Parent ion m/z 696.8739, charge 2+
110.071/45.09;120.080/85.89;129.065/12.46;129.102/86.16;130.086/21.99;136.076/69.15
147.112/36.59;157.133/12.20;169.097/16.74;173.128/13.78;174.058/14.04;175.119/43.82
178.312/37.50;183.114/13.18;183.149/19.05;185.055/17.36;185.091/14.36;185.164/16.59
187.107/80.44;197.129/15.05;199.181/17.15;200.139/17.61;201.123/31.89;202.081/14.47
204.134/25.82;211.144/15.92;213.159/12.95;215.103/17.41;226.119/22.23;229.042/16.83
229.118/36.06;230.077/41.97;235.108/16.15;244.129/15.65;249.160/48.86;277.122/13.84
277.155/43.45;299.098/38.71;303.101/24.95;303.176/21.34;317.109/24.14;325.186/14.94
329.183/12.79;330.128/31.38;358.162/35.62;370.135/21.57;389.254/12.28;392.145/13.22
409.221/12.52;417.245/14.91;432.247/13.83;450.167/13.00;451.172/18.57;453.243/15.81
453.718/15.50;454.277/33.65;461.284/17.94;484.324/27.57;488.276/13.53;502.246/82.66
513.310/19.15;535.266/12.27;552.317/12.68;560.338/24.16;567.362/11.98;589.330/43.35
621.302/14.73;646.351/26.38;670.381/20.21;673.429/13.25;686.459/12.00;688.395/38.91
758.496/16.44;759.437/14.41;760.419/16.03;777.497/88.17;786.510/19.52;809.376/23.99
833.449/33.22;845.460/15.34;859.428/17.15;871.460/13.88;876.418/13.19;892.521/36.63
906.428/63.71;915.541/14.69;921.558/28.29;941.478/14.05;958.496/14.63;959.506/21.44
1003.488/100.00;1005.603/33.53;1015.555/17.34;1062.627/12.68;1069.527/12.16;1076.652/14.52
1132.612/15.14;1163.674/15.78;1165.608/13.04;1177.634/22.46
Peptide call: DNSALDPIIHGLK
Assignment confidence: fairly confident
Mods: none | Elemental formula: C61H101N17O20 | Precursor error: -5.5 ppm | Explained intensity: 23% | Bond coverage: 8 of 12 | Observed mass: 1391.733 Da | Stretches of unproven order: D1-N2, P7-I8, H10-L12
Explained peaks: 110.071 (Imm-H), 129.102 (y1-H2O+), 130.086 (y1-NH3+), 147.112 (y1+), 202.081 (a2+), 230.077 (b2+), 299.098 (b3-H2O+), 317.109 (b3+), 370.135 (b4-H2O+), 389.254 (y7++), 454.277 (y4+), 567.362 (y5+), 777.497 (y7+), 809.376 (b8-NH3+), 892.521 (y8+), 1005.603 (y9+), 1076.652 (y10+), 1163.674 (y11+)
Probable second peptide in the scan: DKYPNLQVIGGNVVTAAQAK, 3+, precursor 696.05. Ions: 244.129 (b2+), 417.245 (y4+), 589.330 (y6+), 688.395 (y7+), 859.428 (b7+), 958.496 (b8+), 1015.555 (y11+)

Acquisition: Sample organism: Homo sapiens. The proteins underwent trypsin digestion. Fragmentation: HCD; instrument: Orbitrap Fusion Lumos.